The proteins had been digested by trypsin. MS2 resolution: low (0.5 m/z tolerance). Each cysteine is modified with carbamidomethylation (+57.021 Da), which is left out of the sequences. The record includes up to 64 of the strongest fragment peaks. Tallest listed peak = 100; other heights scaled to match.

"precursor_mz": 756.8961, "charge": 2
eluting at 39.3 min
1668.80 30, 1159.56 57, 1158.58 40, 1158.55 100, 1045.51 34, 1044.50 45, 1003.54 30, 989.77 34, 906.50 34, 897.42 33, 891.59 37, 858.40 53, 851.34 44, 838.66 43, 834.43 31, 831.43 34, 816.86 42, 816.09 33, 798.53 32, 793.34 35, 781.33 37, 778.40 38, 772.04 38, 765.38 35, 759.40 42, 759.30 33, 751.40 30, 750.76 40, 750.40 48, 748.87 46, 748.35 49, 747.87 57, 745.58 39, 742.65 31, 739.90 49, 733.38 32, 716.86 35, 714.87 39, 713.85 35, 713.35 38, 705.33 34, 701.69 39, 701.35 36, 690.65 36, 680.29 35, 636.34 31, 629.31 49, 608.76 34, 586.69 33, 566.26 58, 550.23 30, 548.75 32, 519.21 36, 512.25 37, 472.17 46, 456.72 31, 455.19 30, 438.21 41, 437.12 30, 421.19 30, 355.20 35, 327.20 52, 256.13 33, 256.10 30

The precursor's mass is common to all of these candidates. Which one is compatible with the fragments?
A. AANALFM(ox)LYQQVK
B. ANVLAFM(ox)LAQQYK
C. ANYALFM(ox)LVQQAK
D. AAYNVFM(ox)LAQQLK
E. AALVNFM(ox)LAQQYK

E

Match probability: 0.99
Peak labels:
| m/z | ion |
|---|---|
| 256.13 | b3 |
| 355.20 | b4 |
| 438.21 | y3 |
| 566.26 | y4 |
| 629.31 | y10++ |
| 747.87 | p-H2O++ |
| 750.40 | y6 |
| 858.40 | b8-H2O |
| 897.42 | y7 |
| 1044.50 | y8 |
| 1045.51 | y8 isotope |
| 1158.55 | y9 |